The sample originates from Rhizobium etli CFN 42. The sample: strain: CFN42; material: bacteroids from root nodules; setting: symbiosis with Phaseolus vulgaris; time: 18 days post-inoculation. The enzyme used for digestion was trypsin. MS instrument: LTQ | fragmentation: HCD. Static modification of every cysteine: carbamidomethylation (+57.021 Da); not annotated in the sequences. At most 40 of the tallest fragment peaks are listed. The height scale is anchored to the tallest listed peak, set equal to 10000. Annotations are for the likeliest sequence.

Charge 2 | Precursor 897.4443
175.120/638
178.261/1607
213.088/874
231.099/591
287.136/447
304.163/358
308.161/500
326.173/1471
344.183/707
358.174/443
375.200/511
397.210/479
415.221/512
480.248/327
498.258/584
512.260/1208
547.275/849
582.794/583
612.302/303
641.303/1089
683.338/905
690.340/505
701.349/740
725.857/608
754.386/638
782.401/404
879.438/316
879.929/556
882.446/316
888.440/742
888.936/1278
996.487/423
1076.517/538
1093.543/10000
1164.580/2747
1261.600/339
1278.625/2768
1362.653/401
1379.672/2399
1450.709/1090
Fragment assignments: 1093.543 y9, 1278.625 y11, 1164.580 y10, 1379.672 y12, 326.173 b3-H2O, 888.936 prec-NH3++, 512.260 y4, 1450.709 y13, 641.303 y5, 683.338 b7-H2O, 213.088 b2-H2O, 547.275 y9++, 888.440 prec-H2O++, 701.349 b7, 344.183 b3, 754.386 y6, 175.120 y1, 725.857 y13++, 231.099 b2, 498.258 b5-H2O, 582.794 y10++, 1076.517 y9-NH3, 415.221 b4, 375.200 y3, 690.340 y12++, 397.210 b4-H2O, 287.136 y2-NH3, 358.174 y3-NH3, 996.487 y8, 782.401 y14++, 1362.653 y12-NH3, 304.163 y2, 1261.600 y11-NH3, 882.446 y7, 612.302 b6-H2O
Candidates:
#1 ETIATNAPNQIEHAER [99%]
Mods: none
Formula: C74H120N24O28
Calculated mass: 1792.8704 Da
Precursor mass error: +2.0 ppm
Organism: Rhizobium etli
Residues the ladder does not order: E1-T2